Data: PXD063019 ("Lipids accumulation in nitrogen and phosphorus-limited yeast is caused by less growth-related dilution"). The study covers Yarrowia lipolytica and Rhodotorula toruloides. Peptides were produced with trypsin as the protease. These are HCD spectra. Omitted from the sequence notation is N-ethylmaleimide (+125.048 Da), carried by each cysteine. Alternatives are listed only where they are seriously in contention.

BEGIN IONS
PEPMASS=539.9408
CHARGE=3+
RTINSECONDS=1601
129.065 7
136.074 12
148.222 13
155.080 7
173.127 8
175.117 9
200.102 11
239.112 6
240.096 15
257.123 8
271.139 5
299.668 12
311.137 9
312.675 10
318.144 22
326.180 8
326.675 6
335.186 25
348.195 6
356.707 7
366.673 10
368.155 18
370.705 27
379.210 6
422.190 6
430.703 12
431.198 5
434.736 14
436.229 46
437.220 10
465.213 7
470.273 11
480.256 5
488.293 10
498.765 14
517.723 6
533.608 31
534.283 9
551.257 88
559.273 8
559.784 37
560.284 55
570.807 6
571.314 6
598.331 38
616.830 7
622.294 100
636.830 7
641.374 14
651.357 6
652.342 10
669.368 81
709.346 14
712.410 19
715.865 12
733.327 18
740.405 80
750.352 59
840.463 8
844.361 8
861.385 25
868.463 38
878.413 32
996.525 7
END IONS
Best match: AREIQAAQQAN[Deamidated]GGFR
ID confidence: 99%
Modifications: deamidation on N11 | Formula: C67H108N24O23 | Mass error: -0.8 ppm | Cleavages seen: 10 of 14 | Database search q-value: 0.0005 | Observed mass: 1616.801 Da
Marked peaks: 175.117 -> y1, 379.210 -> y3, 436.229 -> y4, 551.257 -> y5, 622.294 -> y6, 750.352 -> y7, 878.413 -> y8, 470.273 -> b4, 598.331 -> b5, 299.668 -> b5++, 669.368 -> b6, 335.186 -> b6++, 740.405 -> b7, 370.705 -> b7++, 868.463 -> b8, 434.736 -> b8++, 996.525 -> b9, 498.765 -> b9++, 534.283 -> b10++, 733.327 -> y7-NH3, 861.385 -> y8-NH3, 431.198 -> y8-NH3++, 651.357 -> b6-H2O, 652.342 -> b6-NH3, 326.180 -> b6-H2O++, 326.675 -> b6-NH3++, 641.374 -> a6, 712.410 -> a7, 840.463 -> a8, 200.102 -> int(QA), 257.123 -> int(QQ), 271.139 -> int(QAA)